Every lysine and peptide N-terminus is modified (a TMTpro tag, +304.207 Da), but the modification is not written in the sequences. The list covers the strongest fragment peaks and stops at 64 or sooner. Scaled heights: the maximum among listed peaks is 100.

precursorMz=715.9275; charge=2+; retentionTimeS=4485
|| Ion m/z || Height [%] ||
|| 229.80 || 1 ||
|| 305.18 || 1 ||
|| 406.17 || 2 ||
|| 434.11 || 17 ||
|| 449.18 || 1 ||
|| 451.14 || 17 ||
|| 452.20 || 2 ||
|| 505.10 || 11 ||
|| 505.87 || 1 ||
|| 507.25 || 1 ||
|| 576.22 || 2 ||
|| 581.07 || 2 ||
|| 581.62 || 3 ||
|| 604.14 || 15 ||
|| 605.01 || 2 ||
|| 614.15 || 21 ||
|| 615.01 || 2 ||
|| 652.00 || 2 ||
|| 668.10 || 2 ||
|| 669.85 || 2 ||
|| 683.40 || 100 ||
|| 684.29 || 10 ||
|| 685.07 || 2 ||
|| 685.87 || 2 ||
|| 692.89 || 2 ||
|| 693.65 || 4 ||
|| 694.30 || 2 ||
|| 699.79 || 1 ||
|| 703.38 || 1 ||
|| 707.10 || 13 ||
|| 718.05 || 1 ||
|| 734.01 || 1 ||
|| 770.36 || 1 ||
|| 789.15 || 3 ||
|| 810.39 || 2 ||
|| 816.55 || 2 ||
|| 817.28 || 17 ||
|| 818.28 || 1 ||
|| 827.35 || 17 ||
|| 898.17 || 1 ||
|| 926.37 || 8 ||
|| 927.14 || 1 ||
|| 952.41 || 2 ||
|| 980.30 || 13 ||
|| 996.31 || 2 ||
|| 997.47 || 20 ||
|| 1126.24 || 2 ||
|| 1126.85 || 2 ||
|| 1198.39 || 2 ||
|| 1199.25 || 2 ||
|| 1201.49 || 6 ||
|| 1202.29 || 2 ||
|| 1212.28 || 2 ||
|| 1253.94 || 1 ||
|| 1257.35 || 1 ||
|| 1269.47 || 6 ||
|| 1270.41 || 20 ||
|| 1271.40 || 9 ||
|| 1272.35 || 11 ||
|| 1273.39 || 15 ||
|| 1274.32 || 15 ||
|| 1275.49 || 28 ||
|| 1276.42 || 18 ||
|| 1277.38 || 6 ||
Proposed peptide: EAVNVYK [98%]
Modified residues: only the fixed ones | Formula: C53[13C]14H109N11[15N]4O18 | Theoretical neutral mass: 1429.8426 Da | Share of listed intensity explained: 34% | Backbone bonds with an ion: 5 of 6 | Precursor neutral mass: 1429.840 Da | Residues the ladder does not order: N4-V5
Assigned peaks: 451.14 y1 | 614.15 y2 | 827.35 y4 | 926.37 y5 | 997.47 y6 | 434.11 b1 | 505.10 b2 | 604.14 b3 | 817.28 b5 | 980.30 b6 | 952.41 a6 | 452.20 y1 isotope | 605.01 b3 isotope | 615.01 y2 isotope | 818.28 b5 isotope

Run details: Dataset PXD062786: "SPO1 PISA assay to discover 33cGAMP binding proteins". Derived from Bacillus phage SPO1. Recorded for this sample: material: phage-infected cell lysate; extract: soluble protein after heat treatment (PISA); multiplexed conditions: buffer control, 3′3′-cGAMP 200 µM, 3′3′-cGG 200 µM; heat gradient 48–58 °C. The protein sample was treated with trypsin for digestion. For these measurements the instrument was Orbitrap Eclipse and fragmentation was done by CID. Fragment tolerance: 0.5 m/z.